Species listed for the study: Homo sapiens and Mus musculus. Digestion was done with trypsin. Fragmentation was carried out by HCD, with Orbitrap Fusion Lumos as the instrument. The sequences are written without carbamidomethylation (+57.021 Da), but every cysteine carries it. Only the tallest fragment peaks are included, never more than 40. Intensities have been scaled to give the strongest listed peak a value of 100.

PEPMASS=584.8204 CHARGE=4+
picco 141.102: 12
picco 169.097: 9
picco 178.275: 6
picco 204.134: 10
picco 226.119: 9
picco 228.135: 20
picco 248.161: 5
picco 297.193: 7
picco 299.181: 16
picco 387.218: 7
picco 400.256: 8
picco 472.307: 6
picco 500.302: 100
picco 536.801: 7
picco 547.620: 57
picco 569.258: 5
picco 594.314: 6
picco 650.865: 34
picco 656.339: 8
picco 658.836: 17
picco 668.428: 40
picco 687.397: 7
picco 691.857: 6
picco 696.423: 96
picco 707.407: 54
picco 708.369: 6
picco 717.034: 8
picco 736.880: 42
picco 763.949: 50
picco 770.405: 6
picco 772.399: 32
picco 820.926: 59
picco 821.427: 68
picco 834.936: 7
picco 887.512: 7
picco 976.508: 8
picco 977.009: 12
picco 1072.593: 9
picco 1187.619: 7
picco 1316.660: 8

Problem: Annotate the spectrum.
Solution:
141.102 → PA-CO internal
169.097 → PA internal
204.134 → y2
226.119 → PAG internal
228.135 → AGV internal
299.181 → b5++
387.218 → b3
400.256 → y4
472.307 → a4
500.302 → b4
536.801 → y10++
547.620 → y16+++
569.258 → PAGVED internal
594.314 → y11++
658.836 → y12++
668.428 → a6
687.397 → y6
696.423 → b6
708.369 → y13++
736.880 → y14++
772.399 → y15++
820.926 → y16++
821.427 → y16++ M+1
887.512 → y8
1072.593 → y10
1187.619 → y11
1316.660 → y12

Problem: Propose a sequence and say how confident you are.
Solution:
* RVMIPVPAGVEDGQTVRMPVGK, 99%

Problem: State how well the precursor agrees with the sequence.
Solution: With a calculated m/z of 584.8199, the error comes to +0.9 ppm.